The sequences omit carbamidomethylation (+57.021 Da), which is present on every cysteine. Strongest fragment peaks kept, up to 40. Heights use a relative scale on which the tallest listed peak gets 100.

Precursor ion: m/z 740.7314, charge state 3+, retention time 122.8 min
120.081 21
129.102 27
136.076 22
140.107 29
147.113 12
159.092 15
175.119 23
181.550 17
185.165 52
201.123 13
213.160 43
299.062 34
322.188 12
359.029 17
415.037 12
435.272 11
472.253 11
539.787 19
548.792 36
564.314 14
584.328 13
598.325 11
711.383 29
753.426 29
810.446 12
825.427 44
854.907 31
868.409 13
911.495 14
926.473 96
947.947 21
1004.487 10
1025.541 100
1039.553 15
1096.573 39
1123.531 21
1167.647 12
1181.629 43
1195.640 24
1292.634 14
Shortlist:
#1 VDRTPK(+56.03)GTQGVVTNFEIFR	0.90
Chemical formula: C99H158N28O30; Precursor error: +1.1 ppm; Explained intensity: 61%; Bond coverage: 14 of 18; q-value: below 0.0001; Source protein: Eukaryotic translation initiation factor 3 subunit B (EIF3B, P55884); Observed mass: 2219.172 Da; Order not shown by the fragments: V1-T4, P5-K6
Ions assigned: 120.081 (F immonium), 175.119 (y1), 201.123 (int(VT)), 322.188 (y2), 435.272 (y3), 472.253 (b4), 539.787 (b10-H2O^2), 548.792 (b10^2), 564.314 (y4), 598.325 (b11^2), 711.383 (y5), 753.426 (b6), 810.446 (b7), 825.427 (y6), 911.495 (b8), 926.473 (y7), 1025.541 (y8), 1039.553 (b9), 1096.573 (b10), 1167.647 (a11), 1181.629 (y10), 1195.640 (b11)

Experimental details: Species in the dataset: Escherichia coli and Homo sapiens. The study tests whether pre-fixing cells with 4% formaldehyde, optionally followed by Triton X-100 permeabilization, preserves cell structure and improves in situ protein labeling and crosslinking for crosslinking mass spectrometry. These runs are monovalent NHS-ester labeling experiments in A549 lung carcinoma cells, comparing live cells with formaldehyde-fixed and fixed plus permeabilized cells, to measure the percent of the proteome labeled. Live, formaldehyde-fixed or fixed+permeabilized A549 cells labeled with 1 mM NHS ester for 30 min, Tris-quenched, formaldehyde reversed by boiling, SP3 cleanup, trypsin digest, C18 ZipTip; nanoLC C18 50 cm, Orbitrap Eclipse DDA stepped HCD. The sample: strain: A549; material: cells; treatment: no fixation; dose: 1 mM labeling reagent; time: 30 min labeling; medium: Ham's F-12K with 10% FBS. The proteins underwent trypsin digestion. Peptides were fragmented with HCD and the spectra were recorded on Orbitrap Eclipse.